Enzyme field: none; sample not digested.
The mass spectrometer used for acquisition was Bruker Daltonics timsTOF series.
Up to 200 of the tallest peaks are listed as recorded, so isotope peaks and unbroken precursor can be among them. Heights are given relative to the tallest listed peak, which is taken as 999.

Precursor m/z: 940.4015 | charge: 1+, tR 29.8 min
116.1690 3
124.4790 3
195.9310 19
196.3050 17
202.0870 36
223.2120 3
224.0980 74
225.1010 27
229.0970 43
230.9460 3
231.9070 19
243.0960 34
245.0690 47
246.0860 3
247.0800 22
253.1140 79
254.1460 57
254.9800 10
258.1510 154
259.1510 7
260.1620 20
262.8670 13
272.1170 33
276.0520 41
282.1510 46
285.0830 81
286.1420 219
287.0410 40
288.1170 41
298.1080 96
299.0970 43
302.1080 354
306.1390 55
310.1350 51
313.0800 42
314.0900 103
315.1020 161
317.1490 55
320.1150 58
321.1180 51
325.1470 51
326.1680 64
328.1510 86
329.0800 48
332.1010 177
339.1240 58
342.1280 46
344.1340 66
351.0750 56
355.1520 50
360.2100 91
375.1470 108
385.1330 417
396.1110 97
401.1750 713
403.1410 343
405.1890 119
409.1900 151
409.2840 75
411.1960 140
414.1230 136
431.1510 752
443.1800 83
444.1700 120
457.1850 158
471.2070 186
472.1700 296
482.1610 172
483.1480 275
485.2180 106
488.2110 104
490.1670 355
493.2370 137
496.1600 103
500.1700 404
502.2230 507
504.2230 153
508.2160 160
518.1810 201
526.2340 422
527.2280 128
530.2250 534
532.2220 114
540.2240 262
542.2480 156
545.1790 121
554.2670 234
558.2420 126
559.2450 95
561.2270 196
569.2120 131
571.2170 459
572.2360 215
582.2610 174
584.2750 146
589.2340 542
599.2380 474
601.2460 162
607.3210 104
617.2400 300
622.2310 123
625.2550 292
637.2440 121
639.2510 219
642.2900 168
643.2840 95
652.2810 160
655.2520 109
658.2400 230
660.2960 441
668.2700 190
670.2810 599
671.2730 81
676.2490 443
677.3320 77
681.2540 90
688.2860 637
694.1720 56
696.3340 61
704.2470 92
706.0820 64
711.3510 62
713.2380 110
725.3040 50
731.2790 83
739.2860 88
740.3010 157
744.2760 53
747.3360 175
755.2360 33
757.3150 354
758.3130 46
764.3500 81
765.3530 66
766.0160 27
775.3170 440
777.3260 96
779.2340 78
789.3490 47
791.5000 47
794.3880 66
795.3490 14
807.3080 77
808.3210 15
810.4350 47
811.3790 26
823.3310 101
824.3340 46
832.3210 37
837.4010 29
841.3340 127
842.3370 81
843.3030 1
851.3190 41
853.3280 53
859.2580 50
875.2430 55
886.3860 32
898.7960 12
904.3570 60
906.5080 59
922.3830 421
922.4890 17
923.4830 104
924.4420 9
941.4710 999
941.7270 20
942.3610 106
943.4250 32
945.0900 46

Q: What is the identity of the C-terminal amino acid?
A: Phenylalanine [F].

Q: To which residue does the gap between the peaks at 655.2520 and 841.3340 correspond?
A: Subtraction gives 186.0820, which matches the residue mass of tryptophan (W) (186.0793).

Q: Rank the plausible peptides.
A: VWDESASF
Conf.: 99%

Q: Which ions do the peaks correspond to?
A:
253.11 → y2
258.15 → a2
259.15 → a2 M+1
286.14 → b2
288.12 → internal ESA
306.14 → y3-H2O
314.09 → internal DES-H2O
332.10 → internal DES
375.15 → internal ESAS
401.18 → b3
403.14 → internal DESA
411.20 → y4
431.15 → internal WDE
502.22 → a4
518.18 → internal WDES
530.23 → b4
540.22 → y5
599.24 → b5-H2O
617.24 → b5
637.24 → y6-H2O
655.25 → y6
660.30 → a6
670.28 → b6-H2O
671.27 → b6-H2O M+1
688.29 → b6
757.32 → b7-H2O
758.31 → b7-H2O M+1
775.32 → b7
823.33 → y7-H2O
824.33 → y7-H2O M+1
841.33 → y7
842.34 → y7 M+1
922.38 → precursor-H2O

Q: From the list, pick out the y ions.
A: y2, y4, y5, y6 and y7.

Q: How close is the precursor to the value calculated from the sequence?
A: The calculated m/z comes out at 940.4047, for an error of -3.4 ppm.